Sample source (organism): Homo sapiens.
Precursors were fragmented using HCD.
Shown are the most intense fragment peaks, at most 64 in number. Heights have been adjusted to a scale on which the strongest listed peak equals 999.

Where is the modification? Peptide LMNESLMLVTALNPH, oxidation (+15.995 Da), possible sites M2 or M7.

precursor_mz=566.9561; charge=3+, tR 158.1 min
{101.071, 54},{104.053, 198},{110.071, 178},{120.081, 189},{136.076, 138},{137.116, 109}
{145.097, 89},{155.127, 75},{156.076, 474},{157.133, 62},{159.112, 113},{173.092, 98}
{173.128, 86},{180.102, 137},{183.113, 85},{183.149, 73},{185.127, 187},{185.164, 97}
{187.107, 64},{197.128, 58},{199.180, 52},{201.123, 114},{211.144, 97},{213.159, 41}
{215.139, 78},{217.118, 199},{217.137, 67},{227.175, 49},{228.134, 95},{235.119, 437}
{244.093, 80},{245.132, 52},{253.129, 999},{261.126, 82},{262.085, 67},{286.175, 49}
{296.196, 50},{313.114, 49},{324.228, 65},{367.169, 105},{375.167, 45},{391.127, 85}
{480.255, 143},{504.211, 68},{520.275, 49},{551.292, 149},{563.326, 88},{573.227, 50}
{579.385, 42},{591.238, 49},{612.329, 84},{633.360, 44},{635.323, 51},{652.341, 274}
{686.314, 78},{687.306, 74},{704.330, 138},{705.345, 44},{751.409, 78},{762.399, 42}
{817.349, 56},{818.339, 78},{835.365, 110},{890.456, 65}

For b2 at 261.126, b4 at 504.211 and b6 at 704.330, M2 gives a match and placement on M7 gives none. The modification is placed on M2, which gives LM[Oxidation]NESLMLVTALNPH.

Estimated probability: 99%
Assigned peaks: y1 at 156.076; y2 at 253.129; y3 at 367.169; y4 at 480.255; y5 at 551.292; y6 at 652.341; y7 at 751.409; b2 at 261.126; b3 at 375.167; b4 at 504.211; b5 at 591.238; b6 at 704.330; b7 at 835.365; y2-H2O at 235.119; b2-CH4SO at 197.128; b5-H2O at 573.227; b6-H2O at 686.314; b6-NH3 at 687.306; b7-H2O at 817.349; b7-NH3 at 818.339; internal-TA-CO at 145.097; internal-AL-CO at 157.133; internal-TA at 173.092; internal-SL-CO at 173.128; internal-SL-H2O at 183.113; internal-AL at 185.127; internal-LV-CO at 185.164; internal-SL at 201.123; internal-LV at 213.159; internal-LM-CO at 217.137; internal-LN at 228.134; internal-NE at 244.093; internal-LM at 245.132; internal-M[Oxidation]N at 262.085; internal-TAL at 286.175; internal-M[Oxidation]NE at 391.127; imm M at 104.053; imm H at 110.071